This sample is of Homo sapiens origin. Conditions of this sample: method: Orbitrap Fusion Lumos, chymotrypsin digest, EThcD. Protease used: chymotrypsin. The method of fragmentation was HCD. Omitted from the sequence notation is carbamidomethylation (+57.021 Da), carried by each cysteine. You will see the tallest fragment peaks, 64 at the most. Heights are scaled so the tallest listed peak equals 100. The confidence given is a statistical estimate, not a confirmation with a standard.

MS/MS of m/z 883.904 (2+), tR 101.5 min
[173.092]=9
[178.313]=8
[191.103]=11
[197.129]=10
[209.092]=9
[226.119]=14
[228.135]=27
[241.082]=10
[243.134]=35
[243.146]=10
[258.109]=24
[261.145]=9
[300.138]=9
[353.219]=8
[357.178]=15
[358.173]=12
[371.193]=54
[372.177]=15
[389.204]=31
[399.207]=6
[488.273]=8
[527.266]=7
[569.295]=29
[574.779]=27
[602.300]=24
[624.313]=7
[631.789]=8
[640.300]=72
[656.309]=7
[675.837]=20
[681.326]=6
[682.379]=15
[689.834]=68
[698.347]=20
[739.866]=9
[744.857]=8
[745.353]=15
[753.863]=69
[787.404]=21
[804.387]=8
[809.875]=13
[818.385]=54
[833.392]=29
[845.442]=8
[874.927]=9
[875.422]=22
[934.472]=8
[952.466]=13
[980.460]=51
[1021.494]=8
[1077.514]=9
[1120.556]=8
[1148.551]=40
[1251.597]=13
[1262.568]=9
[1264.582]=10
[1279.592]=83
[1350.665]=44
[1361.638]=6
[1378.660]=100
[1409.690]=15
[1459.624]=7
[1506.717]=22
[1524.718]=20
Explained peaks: 191.103 y2 | 569.295 b6 | 682.379 b7 | 845.442 b8 | 173.092 y2-H2O | 1279.592 y12-H2O | 1459.624 b14-H2O
Rank 1: TDPVGVLYEDGDDTVAT
ID confidence: 0.90
Chemical formula: C75H115N17O32; Intensity explained: 12%; Cleavages seen: 4 of 16; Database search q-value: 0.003; Measured neutral mass: 1765.793 Da